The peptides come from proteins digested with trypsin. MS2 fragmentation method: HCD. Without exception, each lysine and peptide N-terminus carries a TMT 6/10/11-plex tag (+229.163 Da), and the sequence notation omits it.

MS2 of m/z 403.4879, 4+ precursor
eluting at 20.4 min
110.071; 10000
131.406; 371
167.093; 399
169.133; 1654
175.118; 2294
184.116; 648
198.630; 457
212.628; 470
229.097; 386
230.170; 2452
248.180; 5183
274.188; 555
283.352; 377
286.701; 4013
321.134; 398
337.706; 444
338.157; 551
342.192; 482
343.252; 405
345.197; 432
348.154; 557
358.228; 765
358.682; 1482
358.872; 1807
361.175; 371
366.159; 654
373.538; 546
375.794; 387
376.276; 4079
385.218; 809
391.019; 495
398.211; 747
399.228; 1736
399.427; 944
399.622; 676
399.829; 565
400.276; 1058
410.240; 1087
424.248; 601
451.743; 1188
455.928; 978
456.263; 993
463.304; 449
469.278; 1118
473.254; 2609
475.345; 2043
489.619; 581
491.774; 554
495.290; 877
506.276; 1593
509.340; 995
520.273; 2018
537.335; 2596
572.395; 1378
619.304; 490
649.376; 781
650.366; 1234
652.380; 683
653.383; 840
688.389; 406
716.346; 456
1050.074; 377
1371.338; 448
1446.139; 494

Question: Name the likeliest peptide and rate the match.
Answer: LGHHGGNHPVK
How sure: good

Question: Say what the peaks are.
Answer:
| m/z | ion |
|---|---|
| 110.071 | immonium H |
| 230.170 | intact tag |
| 286.701 | y3++ |
| 337.706 | b4++ |
| 343.252 | b1 |
| 358.872 | y8+++ |
| 376.276 | y1 |
| 399.228 | parent-NH3++++ |
| 400.276 | b2 |
| 451.743 | b7++ |
| 469.278 | y7++ |
| 475.345 | y2 |
| 509.340 | a3 |
| 520.273 | b8++ |
| 537.335 | b3 |
| 572.395 | y3 |

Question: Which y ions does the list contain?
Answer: y1, y2, y3, y7 and y8.